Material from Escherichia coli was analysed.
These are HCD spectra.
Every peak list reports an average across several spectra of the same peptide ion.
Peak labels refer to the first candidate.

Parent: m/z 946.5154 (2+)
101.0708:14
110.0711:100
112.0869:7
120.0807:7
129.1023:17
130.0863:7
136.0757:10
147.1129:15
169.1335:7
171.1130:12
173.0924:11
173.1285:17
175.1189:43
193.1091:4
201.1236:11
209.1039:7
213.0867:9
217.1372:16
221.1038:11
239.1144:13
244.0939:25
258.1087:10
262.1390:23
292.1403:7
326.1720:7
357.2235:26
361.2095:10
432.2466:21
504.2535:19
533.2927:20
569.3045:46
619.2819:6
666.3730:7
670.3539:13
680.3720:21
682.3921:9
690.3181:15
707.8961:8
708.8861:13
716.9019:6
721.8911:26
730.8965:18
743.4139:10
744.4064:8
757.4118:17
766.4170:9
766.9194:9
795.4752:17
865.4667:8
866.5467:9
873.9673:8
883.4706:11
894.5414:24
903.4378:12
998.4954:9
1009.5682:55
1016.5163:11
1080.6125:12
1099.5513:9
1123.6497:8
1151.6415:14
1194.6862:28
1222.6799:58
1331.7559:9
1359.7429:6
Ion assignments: 147.1129 = y1 +K, 262.1390 = y2 +D, 361.2095 = y3 +V, 432.2466 = y4 +A, 533.2927 = y5 +T, 670.3539 = y6 +H, 883.4706 = y9 +AAA, 998.4954 = y10 +N[Deamidated], 201.1236 = b2 +SI, 357.2235 = b3 +R, 569.3045 = b5 +PD, 682.3921 = b6 +I, 795.4752 = b7 +I, 894.5414 = b8 +V, 1009.5682 = b9 +N[Deamidated], 1080.6125 = b10 +A, 1151.6415 = b11 +A, 1222.6799 = b12 +A, 1359.7429 = b13 +H, 680.3720 = b13++, 730.8965 = b14++ +T, 766.4170 = b15++ +A, 129.1023 = y1-H2O, 130.0863 = y1-NH3, 721.8911 = b14-H2O++, 757.4118 = b15-H2O++, 173.1285 = a2, 866.5467 = a8, 1123.6497 = a11, 1194.6862 = a12, 1331.7559 = a13, 171.1130 = AV internal, 173.0924 = TA internal, 209.1039 = AH internal, 213.0867 = PD internal, 221.1038 = HT-H2O internal, 239.1144 = HT internal, 258.1087 = N[Deamidated]AA internal, 326.1720 = PDI internal, 110.0711 = imm. H, 112.0869 = imm. R-NH3, 766.9194 = b15++ M+1
Match: SIRPDIIVN[Deamidated]AAAHTAVDK
Confidence: 0.99
PTMs: deamidation on N9; Molecular formula: C82H138N24O27; Calculated monoisotopic mass: 1891.0163 Da; Matched intensity: 74%; Bond coverage: 15 of 17; Source protein: dTDP-4-dehydrorhamnose reductase (rfbD, P37760); Residues the ladder does not order: S1-I2, P4-D5